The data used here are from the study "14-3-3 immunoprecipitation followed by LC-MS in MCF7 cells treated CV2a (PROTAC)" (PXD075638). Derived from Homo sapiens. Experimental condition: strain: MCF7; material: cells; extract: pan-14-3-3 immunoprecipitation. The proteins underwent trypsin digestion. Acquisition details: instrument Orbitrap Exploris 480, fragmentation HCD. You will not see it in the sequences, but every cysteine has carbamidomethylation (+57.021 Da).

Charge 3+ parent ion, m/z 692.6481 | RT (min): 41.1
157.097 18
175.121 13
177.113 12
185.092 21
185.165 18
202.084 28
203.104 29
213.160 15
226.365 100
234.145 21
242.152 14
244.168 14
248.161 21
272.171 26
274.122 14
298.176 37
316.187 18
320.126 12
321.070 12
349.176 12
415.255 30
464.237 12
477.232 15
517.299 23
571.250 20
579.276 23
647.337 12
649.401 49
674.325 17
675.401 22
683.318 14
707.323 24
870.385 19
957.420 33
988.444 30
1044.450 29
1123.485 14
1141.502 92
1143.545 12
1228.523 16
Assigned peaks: 248.161 (y2) | 464.237 (y4) | 707.323 (y6) | 870.385 (y7) | 957.420 (y8) | 1044.450 (y9) | 1141.502 (y10) | 571.250 (y10²⁺) | 1228.523 (y11) | 203.104 (b2) | 316.187 (b3) | 415.255 (b4) | 1123.485 (y10-H2O) | 185.092 (b2-H2O) | 298.176 (b3-H2O) | 185.165 (IV-CO internal) | 213.160 (IV internal) | 274.122 (IC internal) | 321.070 (CC internal)
Best hit: TTIVICCSPSSYNESETK 99%
Mods: only the fixed ones
Theoretical neutral mass: 2074.9187 Da
Precursor error: +1.8 ppm
Explained intensity: 49%
Bond coverage: 11 of 17
Taxon: Homo sapiens
Order not shown by the fragments: I5-C7, N13-E14, S15-E16, T17-K18